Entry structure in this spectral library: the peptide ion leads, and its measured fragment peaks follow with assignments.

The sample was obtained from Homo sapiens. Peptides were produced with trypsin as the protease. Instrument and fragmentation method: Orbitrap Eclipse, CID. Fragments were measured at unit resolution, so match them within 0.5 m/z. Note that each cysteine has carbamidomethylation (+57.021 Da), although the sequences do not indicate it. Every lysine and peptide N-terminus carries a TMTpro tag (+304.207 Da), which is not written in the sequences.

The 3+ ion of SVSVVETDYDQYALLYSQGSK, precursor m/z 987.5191
451.39:16 [y1]
538.29:12 [y2]
595.47:28 [y3]
596.46:5 [y3 isotope]
642.84:6
677.44:7 [b4]
723.44:11 [y4]
776.47:8 [b5]
792.56:9 [y5-H2O]
810.47:40 [y5]
811.53:9 [y5 isotope]
837.21:8 [b12-H2O++]
840.39:6
846.06:58 [b12++]
872.49:11 [b13-H2O++]
875.29:7
878.74:30
881.49:100 [b13++]
887.68:8
893.31:11
904.27:7
905.68:7 [b6]
911.25:6
919.49:15
936.87:11
938.11:80 [b14++]
939.02:7
951.41:8
952.17:7
954.18:6
955.52:19 [y6-H2O]
956.76:11
967.23:6
969.40:14
970.24:6
973.53:16 [y6]
974.62:9 [y6 isotope]
994.30:20
995.14:46
996.13:7
1006.66:9 [b7]
1010.36:6
1025.05:9
1028.00:6
1035.81:39
1036.49:14
1053.51:42
1068.29:27
1076.23:41 [b16++]
1077.19:6
1085.88:8
1086.58:21 [y7]
1094.21:33
1119.36:13
1120.42:10
1126.56:18
1139.28:8
1160.98:6
1175.01:9
1199.68:8 [y8]
1212.02:30 [b19++]
1212.79:28
1270.79:5 [y9]
1527.74:5 [b11]
Conf.: 99%